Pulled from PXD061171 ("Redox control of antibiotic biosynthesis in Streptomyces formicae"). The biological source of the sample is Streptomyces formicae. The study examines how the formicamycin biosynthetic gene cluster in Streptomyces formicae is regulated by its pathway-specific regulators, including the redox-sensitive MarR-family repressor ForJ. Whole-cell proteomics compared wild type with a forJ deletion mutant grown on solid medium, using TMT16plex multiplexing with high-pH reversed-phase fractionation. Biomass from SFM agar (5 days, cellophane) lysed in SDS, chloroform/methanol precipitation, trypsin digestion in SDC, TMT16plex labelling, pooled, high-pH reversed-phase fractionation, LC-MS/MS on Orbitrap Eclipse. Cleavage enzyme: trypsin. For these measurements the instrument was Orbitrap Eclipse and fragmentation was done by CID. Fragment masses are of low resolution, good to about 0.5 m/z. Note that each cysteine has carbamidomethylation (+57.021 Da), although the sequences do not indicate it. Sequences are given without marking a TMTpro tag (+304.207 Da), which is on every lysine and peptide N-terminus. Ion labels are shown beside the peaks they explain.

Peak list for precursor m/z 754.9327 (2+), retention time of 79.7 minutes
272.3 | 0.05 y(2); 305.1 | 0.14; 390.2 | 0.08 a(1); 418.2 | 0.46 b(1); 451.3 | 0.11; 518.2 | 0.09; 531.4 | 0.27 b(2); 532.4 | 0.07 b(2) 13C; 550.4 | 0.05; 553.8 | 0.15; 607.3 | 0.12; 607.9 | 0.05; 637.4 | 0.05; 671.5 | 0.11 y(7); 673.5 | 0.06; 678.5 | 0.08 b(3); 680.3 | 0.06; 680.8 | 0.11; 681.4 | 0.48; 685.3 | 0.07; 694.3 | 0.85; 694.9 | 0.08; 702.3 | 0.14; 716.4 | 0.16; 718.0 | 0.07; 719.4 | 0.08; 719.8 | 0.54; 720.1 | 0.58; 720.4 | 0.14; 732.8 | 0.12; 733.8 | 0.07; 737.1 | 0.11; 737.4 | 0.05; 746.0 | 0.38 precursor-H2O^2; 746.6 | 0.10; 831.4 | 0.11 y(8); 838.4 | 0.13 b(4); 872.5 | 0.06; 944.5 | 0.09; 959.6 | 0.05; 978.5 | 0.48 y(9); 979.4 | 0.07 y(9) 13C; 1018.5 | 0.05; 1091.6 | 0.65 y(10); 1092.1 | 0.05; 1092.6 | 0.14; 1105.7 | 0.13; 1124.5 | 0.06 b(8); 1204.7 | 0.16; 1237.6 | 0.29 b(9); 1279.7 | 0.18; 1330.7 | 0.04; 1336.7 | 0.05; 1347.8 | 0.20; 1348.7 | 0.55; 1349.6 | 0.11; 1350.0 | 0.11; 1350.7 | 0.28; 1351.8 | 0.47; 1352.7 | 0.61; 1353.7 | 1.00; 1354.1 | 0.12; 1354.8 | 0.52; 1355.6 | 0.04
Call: LIFCGGTALPR
Est. probability: 0.99
Theoretical neutral mass: 1507.8506 Da
Protein match: Serine hydroxymethyltransferase (glyA, A0A291QEP3)
Organism: Streptomyces formicae
Measured neutral mass: 1507.851 Da